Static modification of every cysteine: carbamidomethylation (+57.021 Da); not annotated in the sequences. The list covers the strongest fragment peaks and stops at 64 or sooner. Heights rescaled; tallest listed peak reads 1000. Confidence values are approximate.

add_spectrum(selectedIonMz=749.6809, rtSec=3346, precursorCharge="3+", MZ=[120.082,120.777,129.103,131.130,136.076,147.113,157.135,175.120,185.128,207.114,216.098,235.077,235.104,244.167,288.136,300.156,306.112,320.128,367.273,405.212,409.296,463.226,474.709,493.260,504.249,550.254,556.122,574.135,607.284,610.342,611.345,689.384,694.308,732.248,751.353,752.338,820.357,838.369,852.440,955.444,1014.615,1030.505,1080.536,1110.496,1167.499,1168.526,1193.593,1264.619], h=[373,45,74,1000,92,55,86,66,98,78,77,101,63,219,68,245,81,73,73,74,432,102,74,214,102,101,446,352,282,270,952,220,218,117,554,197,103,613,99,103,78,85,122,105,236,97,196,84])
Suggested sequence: LADFGLSTFQGGSQSGSGSGSGSR (0.90)
Modifications: none | Mass error: +0.4 ppm | Explained intensity: 31% | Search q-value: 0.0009 | Organism: Mus musculus | Residues whose order the peaks leave open: L1-A2, F4-G5, L6-Q10, G12-Q14, S15-G16, G20-S23
Labelled peaks: 175.12: y_1+, 463.23: y_5+, 550.25: y_6+, 607.28: y_7+, 694.31: y_8+, 838.37: y_10+, 1110.50: y_13+, 1167.50: y_14+, 185.13: b_2+, 300.16: b_3+, 504.25: b_5+, 1080.54: b_10+, 820.36: y_10-H2O+, 474.71: y_11-H2O++, 157.14: a_2+, 405.21: internal FGLS, 120.08: imm. F

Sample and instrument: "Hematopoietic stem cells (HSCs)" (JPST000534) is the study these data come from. organism=Mus musculus. The sample: material: hematopoietic stem cells. Protease used: trypsin. Data acquired on Orbitrap Fusion Lumos.